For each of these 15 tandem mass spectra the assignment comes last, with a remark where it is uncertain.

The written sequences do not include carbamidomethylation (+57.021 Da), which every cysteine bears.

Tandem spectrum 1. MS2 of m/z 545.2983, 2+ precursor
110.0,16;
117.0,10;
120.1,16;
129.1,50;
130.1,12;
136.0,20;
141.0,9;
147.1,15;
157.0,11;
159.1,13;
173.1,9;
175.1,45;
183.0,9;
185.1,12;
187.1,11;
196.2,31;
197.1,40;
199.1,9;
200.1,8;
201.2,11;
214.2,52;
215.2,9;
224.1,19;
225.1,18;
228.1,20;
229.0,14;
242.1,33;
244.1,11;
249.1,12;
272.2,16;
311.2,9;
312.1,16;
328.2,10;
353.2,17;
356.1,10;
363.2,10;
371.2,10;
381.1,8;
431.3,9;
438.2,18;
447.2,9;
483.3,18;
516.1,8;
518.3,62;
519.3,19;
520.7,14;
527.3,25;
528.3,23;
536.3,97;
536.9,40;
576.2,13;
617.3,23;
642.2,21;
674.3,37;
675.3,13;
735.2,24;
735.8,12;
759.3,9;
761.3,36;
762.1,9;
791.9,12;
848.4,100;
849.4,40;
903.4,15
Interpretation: QLSSGVSE[Methyl]IR
Conf.: 85%
PTMs: methylation on E8; Elemental formula: C45H80N14O17; Mass error: -0.5 ppm; Organism: Homo sapiens; Order not fixed by the main ion series: Q1-L2, E8-I9
Matched peaks: 157.0 is y1-H2O, 175.1 is y1, 214.2 is a2, 224.1 is b2-H2O, 242.1 is b2, 311.2 is b3-H2O, 312.1 is b3-NH3, 431.3 is y3, 518.3 is y4, 519.3 is y4 13C, 536.3 is precursor-H2O 2+, 617.3 is y5, 674.3 is y6, 675.3 is y6 13C, 761.3 is y7, 762.1 is y7 13C, 848.4 is y8, 849.4 is y8 13C

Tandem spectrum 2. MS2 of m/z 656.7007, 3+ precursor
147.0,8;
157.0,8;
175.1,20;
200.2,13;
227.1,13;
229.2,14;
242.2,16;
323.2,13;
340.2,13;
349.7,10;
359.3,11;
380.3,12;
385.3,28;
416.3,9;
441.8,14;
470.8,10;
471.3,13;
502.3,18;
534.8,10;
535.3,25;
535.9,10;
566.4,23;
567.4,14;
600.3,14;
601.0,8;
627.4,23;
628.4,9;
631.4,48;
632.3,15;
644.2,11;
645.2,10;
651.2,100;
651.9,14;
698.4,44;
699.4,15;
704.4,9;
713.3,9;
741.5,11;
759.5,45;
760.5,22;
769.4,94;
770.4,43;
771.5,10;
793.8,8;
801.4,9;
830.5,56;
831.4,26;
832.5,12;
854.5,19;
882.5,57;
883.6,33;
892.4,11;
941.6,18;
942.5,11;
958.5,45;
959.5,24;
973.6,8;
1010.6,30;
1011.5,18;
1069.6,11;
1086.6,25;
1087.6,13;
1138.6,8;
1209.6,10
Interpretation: RVELEAALQQAKEE[Methyl]LAR
Conf.: 75%
Next best: RVELEAALQQAKE[Methyl]ELAR (10%)
The doubt is over which residue is modified.
Organism: Homo sapiens
Matched peaks (first sequence): 175.1 is y1, 229.2 is y2-NH3, 349.7 is b6 2+, 359.3 is y3, 380.3 is y6 2+, 385.3 is b3, 441.8 is b8 2+, 502.3 is y4, 600.3 is y10 2+, 627.4 is b5, 628.4 is b5 13C, 631.4 is y5, 632.3 is y5 13C, 698.4 is b6, 699.4 is b6 13C, 741.5 is y6-H2O or a7, 759.5 is y6, 760.5 is y6 13C, 769.4 is b7, 770.4 is b7 13C, 830.5 is y7, 831.4 is y7 13C, 882.5 is b8, 883.6 is b8 13C, 941.6 is y8-NH3, 942.5 is y8-NH3 13C, 958.5 is y8, 959.5 is y8 13C, 1010.6 is b9, 1011.5 is b9 13C, 1069.6 is y9-NH3, 1086.6 is y9, 1087.6 is y9 13C, 1138.6 is b10, 1209.6 is b11

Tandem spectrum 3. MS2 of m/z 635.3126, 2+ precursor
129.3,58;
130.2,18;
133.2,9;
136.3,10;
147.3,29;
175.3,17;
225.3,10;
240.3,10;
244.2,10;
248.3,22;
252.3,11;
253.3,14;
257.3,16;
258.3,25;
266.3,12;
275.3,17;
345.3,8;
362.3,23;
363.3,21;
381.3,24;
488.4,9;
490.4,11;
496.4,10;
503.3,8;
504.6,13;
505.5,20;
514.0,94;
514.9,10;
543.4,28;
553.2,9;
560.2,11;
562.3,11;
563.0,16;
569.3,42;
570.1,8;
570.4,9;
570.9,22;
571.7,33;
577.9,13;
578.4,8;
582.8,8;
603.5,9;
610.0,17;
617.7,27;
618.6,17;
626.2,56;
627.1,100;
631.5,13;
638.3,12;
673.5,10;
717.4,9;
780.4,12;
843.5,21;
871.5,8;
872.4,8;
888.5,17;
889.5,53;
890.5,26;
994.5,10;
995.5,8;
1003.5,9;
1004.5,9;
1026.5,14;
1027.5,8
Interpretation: DQHGDNLKNTK
Conf.: 99%
PTMs: none; Elemental formula: C51H84N18O20; Mass error: -0.2 ppm; Organism: Homo sapiens; Peptide ends: one end was not made by the enzyme; Order not fixed by the main ion series: G4-D5
Matched peaks: 129.3 is y1-H2O, 147.3 is y1, 244.2 is b2, 248.3 is y2, 345.3 is y3-NH3, 362.3 is y3, 381.3 is b3, 490.4 is y4, 514.0 is y9 2+, 577.9 is y10 2+, 603.5 is y5, 626.2 is precursor-H2O 2+, 717.4 is y6, 889.5 is y8, 890.5 is y8 13C, 1026.5 is y9, 1027.5 is y9 13C

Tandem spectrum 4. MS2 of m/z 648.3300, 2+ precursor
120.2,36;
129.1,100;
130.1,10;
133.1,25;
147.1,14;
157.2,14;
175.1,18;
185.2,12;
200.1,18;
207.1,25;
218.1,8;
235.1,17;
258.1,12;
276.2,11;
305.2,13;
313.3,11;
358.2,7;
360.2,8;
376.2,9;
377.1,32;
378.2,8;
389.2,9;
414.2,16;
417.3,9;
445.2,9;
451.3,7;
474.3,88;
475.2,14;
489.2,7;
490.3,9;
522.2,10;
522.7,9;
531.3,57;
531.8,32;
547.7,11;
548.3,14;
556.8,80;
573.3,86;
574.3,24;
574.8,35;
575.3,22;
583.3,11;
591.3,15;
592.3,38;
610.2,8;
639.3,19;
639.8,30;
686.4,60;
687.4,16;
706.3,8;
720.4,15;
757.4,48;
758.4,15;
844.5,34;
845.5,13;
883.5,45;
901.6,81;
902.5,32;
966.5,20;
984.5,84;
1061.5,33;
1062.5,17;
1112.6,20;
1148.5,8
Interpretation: FSCGSAIVGGGKR
Conf.: 99%
PTMs: only the fixed ones; Elemental formula: C54H90N18O17S; Mass error: +0.2 ppm; Organism: Homo sapiens; Peptide ends: one end was not made by the enzyme; Order not fixed by the main ion series: G11-K12
Matched peaks: 157.2 is y1-H2O, 175.1 is y1, 207.1 is a2, 218.1 is b2-NH3, 235.1 is b2, 360.2 is y3, 377.1 is b3-H2O, 378.2 is b3-H2O 13C, 417.3 is y4, 451.3 is y10 2+, 474.3 is y5, 475.2 is y5 13C, 531.3 is y11 2+, 573.3 is y6, 574.3 is y6 13C, 574.8 is y12 2+, 610.2 is b6, 639.8 is precursor-H2O 2+, 686.4 is y7, 687.4 is y7 13C, 706.3 is b7-NH3, 757.4 is y8, 758.4 is y8 13C, 844.5 is y9, 845.5 is y9 13C, 901.6 is y10, 902.5 is y10 13C, 1061.5 is y11, 1062.5 is y11 13C, 1148.5 is y12

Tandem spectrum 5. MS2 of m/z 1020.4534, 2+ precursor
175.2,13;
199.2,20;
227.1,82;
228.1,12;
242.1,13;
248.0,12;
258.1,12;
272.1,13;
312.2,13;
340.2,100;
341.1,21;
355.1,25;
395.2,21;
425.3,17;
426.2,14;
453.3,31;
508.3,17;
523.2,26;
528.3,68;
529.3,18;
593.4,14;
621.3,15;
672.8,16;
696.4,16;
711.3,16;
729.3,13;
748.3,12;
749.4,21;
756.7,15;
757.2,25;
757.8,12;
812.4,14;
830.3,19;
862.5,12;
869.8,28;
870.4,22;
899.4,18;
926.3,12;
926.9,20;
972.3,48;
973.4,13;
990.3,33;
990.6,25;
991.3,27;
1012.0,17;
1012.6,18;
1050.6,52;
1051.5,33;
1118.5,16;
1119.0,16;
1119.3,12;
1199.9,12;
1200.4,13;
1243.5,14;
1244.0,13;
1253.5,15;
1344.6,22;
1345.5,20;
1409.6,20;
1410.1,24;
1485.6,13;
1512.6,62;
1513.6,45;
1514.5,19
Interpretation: SCDKTHTCPPCPAPELLG
Conf.: 90%
PTMs: only the fixed ones; Elemental formula: C84H134N24O29S3; Mass error: +0.6 ppm; Peptide ends: one end was not made by the enzyme; Order not fixed by the main ion series: S1-C2, D3-H6, P9-C11, P12-A13, P14-G18
Matched peaks: 248.0 is b2, 528.3 is y5, 529.3 is y5 13C, 672.8 is b11 2+, 696.4 is y7, 711.3 is b6-H2O, 729.3 is b6, 812.4 is b7-H2O, 830.3 is b7, 972.3 is b8-H2O, 990.3 is b8, 1050.6 is y10, 1051.5 is y10 13C, 1344.6 is b11, 1345.5 is b11 13C, 1512.6 is b13, 1513.6 is b13 13C

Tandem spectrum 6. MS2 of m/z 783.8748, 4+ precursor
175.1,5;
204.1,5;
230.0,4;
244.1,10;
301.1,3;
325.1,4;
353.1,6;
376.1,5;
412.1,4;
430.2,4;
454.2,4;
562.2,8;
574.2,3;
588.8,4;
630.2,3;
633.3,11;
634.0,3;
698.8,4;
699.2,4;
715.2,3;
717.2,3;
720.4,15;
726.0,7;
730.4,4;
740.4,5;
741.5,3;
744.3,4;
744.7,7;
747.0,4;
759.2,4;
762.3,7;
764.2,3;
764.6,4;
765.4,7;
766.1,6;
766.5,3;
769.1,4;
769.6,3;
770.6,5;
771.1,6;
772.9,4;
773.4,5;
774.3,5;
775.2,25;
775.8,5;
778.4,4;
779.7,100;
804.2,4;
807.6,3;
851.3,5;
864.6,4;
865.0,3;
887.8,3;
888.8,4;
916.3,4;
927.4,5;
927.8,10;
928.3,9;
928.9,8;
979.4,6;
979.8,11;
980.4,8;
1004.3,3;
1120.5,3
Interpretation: TGGHTQIQAGSHTETVEQDRSQTVSHGGAR
Conf.: 85%
PTMs: none; Elemental formula: C125H202N46O49; Mass error: -0.9 ppm; Organism: Homo sapiens; Peptide ends: one end was not made by the enzyme; Order not fixed by the main ion series: T1-H4, Q6-H12, T13-E14, T15-A29
Matched peaks: 175.1 is y1, 353.1 is b4, 454.2 is b5, 779.7 is precursor-H2O 4+, 864.6 is y16 2+, 927.8 is y26 3+, 979.8 is y18 2+

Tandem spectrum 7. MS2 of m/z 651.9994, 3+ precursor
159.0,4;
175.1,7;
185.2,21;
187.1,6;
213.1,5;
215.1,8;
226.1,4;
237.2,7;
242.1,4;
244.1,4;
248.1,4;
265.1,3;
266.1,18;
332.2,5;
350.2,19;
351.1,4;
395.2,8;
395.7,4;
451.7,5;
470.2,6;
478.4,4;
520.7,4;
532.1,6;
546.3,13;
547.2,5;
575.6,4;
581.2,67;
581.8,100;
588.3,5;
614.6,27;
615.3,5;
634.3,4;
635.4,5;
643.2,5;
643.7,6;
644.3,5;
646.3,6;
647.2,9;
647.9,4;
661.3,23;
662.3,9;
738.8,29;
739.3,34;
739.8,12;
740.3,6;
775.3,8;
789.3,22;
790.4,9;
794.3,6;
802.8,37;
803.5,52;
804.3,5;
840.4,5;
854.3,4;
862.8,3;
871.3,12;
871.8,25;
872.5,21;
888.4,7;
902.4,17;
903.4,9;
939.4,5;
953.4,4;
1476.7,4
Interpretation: unknown

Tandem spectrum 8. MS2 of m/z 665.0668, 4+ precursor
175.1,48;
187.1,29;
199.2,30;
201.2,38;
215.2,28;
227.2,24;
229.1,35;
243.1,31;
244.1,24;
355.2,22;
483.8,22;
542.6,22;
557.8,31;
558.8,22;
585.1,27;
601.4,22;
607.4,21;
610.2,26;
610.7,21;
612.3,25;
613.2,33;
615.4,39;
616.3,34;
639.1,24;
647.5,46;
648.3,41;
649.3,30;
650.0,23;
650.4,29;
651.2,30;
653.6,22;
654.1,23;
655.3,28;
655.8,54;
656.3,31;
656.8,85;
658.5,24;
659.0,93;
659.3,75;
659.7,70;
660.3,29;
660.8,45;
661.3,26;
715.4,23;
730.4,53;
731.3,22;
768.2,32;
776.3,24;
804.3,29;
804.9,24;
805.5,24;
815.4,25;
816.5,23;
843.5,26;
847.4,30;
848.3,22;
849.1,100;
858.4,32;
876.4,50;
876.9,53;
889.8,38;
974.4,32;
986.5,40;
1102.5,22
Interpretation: LDQGNLHTSVSSAQGQ[Deamidated]DAAQSEEKR
Conf.: 35%
Next best: LDQGNLHTSVSSAQ[Deamidated]GQDAAQSEEKR (15%); LDQGNLHTSVSSAQGQDAAQ[Deamidated]SEEKR (5%); LDQGNLHTSVSSAQGQDAAQSEEKR as its M+1 isotope (5%)
Matched peaks (first sequence): 175.1 is y1, 201.2 is a2, 229.1 is b2, 483.8 is b9 2+, 655.8 is b13 2+, 776.3 is y6, 847.4 is y7, 849.1 is y24 3+, 889.8 is y17 2+

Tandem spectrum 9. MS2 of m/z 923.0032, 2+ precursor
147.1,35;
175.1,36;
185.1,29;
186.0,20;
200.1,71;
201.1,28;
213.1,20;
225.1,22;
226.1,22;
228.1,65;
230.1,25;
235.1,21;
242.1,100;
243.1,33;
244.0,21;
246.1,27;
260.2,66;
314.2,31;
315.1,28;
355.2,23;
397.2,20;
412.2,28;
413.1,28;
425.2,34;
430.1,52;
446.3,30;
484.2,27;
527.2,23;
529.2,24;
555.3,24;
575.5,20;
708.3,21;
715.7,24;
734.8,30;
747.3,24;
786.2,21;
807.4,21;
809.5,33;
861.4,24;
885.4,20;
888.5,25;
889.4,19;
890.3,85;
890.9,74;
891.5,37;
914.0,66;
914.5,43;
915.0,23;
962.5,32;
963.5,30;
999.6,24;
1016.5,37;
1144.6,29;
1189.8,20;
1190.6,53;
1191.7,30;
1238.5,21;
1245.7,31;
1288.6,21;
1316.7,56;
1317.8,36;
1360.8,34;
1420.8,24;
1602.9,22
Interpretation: NLSDVATKQE[Methyl]GLESVLK
Conf.: 75%
Next best: NLSDVATKQEGLE[Methyl]SVLK (15%)
The doubt is over which residue is modified.
Organism: Homo sapiens
Matched peaks (first sequence): 147.1 is y1, 200.1 is a2, 228.1 is b2, 242.1 is y2-H2O, 260.2 is y2, 315.1 is b3, 412.2 is b4-H2O, 413.1 is b4-NH3, 430.1 is b4, 446.3 is y4, 529.2 is b5, 575.5 is y5, 809.5 is y15 2+, 888.5 is y8, 914.0 is precursor-H2O 2+, 1016.5 is y9, 1144.6 is y10, 1245.7 is y11, 1316.7 is y12, 1317.8 is y12 13C

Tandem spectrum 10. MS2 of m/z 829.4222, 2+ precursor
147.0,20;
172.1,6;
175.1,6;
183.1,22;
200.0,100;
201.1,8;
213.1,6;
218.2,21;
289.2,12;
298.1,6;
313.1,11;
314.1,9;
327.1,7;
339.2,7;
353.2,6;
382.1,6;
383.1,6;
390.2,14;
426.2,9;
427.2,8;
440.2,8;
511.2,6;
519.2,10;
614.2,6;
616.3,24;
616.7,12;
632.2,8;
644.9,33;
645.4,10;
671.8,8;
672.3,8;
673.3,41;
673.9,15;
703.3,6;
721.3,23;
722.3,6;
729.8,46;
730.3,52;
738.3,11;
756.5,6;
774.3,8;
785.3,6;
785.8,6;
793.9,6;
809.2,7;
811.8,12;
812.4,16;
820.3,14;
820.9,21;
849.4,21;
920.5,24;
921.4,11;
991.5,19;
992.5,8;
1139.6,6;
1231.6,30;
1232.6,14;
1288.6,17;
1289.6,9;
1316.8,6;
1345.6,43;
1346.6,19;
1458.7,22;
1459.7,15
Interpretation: AQLGGPE[Methyl]AAKSDETAAK
Conf.: 90%
PTMs: methylation on E7; Elemental formula: C69H116N20O27; Mass error: -1.2 ppm; Organism: Homo sapiens; Order not fixed by the main ion series: P6-E7, S11-D12
Matched peaks: 147.0 is y1, 172.1 is a2, 183.1 is b2-NH3, 200.0 is b2, 218.2 is y2, 289.2 is y3, 313.1 is b3, 353.2 is b4-NH3, 390.2 is y4, 427.2 is b5, 519.2 is y5, 616.7 is y12 2+, 644.9 is y13 2+, 673.3 is y14 2+, 703.3 is y7-H2O, 721.3 is y7, 722.3 is y7 13C, 730.3 is y15 2+, 738.3 is b8, 756.5 is b16 2+, 793.9 is y16 2+, 809.2 is b9, 820.3 is precursor-H2O 2+, 849.4 is y8, 920.5 is y9, 921.4 is y9 13C, 991.5 is y10, 992.5 is y10 13C, 1139.6 is b12, 1231.6 is y12, 1232.6 is y12 13C, 1288.6 is y13, 1289.6 is y13 13C, 1345.6 is y14, 1346.6 is y14 13C, 1458.7 is y15, 1459.7 is y15 13C

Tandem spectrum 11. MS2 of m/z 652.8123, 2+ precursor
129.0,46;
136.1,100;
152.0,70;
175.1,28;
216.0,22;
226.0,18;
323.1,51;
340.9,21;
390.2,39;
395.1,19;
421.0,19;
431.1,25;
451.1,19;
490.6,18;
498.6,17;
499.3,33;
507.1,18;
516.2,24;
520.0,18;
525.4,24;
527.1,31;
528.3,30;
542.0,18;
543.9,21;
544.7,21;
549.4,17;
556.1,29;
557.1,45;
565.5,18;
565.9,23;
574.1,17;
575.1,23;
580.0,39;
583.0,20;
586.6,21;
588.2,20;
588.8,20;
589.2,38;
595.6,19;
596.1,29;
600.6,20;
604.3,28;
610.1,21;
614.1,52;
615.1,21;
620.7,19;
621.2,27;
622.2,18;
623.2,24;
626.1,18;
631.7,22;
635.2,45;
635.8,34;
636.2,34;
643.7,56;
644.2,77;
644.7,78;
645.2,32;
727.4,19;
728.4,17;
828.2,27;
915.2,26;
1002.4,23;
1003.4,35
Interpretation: SSQSSTLSHSNR[Methyl]
Conf.: 85%
PTMs: methylation on R12; Elemental formula: C50H85N19O22; Mass error: -1.2 ppm; Organism: Homo sapiens; Order not fixed by the main ion series: Q3-S5, H9-R12
Matched peaks: 175.1 is b2, 390.2 is y3 or b4, 527.1 is y4, 565.9 is y10 2+, 614.1 is y5, 615.1 is y5 13C, 643.7 is precursor-H2O 2+, 727.4 is y6, 828.2 is y7, 915.2 is b9 or y8, 1002.4 is y9 or b10

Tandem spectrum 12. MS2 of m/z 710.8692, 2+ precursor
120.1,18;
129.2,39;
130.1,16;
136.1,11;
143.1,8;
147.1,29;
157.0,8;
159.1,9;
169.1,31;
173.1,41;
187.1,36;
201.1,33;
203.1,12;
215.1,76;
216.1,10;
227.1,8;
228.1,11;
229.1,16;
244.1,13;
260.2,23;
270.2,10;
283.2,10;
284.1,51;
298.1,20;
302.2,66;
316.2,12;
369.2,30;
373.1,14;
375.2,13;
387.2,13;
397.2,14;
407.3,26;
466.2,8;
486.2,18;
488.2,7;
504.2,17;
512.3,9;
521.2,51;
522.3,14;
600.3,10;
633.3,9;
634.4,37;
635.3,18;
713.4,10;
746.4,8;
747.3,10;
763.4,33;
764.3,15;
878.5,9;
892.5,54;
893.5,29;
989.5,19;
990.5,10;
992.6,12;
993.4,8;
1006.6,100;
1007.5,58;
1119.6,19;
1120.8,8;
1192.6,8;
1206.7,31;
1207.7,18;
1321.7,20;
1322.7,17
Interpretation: unassigned

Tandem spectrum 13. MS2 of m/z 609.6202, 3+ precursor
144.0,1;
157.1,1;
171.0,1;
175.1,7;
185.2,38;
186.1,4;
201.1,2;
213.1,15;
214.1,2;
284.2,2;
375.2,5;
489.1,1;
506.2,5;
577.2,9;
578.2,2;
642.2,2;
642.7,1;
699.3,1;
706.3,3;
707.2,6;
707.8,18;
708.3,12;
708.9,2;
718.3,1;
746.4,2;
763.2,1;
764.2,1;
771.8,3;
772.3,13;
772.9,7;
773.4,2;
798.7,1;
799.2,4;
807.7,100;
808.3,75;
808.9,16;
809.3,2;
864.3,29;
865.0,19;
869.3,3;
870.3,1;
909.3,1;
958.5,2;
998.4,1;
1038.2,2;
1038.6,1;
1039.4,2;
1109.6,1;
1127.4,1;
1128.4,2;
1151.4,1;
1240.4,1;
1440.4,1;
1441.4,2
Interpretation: VLAEMREQ[Deamidated]YEAMAER
Conf.: 98%
PTMs: deamidation on Q8; Elemental formula: C76H123N21O27S2; Mass error: +2.7 ppm; Organism: Homo sapiens; Order not fixed by the main ion series: M5-R6, E7-Q8, A13-E14
Matched peaks: 175.1 is y1, 185.2 is a2, 213.1 is b2, 284.2 is b3, 375.2 is y3, 506.2 is y4, 577.2 is y5, 578.2 is y5 13C, 706.3 is y6, 707.8 is y11 2+, 772.3 is y12 2+, 807.7 is y13 2+, 864.3 is y14 2+, 869.3 is y7, 870.3 is y7 13C, 1127.4 is y9

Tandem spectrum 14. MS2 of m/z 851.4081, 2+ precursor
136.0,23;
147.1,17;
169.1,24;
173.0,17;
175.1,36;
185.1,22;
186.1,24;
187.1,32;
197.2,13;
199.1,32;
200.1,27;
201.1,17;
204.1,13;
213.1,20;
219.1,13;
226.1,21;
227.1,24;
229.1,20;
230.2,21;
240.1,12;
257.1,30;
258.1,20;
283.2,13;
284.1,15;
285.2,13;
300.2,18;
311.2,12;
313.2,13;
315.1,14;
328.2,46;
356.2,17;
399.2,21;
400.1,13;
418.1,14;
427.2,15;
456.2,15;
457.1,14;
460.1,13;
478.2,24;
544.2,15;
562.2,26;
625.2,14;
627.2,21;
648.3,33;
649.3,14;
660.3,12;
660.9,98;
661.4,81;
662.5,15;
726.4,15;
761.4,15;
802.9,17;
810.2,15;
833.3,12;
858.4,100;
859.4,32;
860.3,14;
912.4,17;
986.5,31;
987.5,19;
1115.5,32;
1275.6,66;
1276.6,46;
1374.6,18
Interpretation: AAGGAVCEQPLGLE[Methyl]CR
Conf.: 90%
PTMs: methylation on E14; Elemental formula: C69H116N22O24S2; Mass error: +2.5 ppm; Organism: Homo sapiens; Order not fixed by the main ion series: A1-G3, G12-L13, E14-C15
Matched peaks: 175.1 is y1, 200.1 is b3, 229.1 is a4, 257.1 is b4, 300.2 is a5, 328.2 is b5, 399.2 is a6, 427.2 is b6, 478.2 is y3, 648.3 is y5, 649.3 is y5 13C, 761.4 is y6, 858.4 is y7, 859.4 is y7 13C, 986.5 is y8, 987.5 is y8 13C, 1115.5 is y9, 1275.6 is y10, 1276.6 is y10 13C, 1374.6 is y11

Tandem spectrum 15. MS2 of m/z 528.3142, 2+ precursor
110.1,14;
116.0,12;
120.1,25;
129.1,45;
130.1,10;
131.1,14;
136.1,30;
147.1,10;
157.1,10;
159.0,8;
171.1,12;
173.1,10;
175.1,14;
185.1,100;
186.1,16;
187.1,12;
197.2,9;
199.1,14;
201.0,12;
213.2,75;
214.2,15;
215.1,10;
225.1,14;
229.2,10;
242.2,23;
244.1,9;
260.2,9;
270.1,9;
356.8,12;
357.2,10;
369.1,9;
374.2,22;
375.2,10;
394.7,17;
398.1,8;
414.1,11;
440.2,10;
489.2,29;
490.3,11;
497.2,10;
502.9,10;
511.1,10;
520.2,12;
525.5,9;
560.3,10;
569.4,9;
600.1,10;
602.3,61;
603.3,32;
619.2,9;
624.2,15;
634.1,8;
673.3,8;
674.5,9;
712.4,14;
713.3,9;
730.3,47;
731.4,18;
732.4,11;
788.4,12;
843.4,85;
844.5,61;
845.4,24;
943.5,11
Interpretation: IVLQIDNAR[Methyl]
Conf.: 45%
Next best: IVLQID[Methyl]NAR (10%)
The doubt is over which residue is modified.
Matched peaks (first sequence): 171.1 is y1-H2O, 185.1 is a2, 213.2 is b2, 242.2 is y2-H2O, 260.2 is y2, 374.2 is y3, 489.2 is y4, 490.3 is y4 13C, 602.3 is y5, 603.3 is y5 13C, 712.4 is y6-H2O, 730.3 is y6, 731.4 is y6 13C, 843.4 is y7

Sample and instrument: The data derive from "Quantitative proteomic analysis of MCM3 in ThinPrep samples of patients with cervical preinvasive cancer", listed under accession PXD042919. Sample species: Homo sapiens. The digestion used trypsin. Fragment tolerance: 0.5 m/z.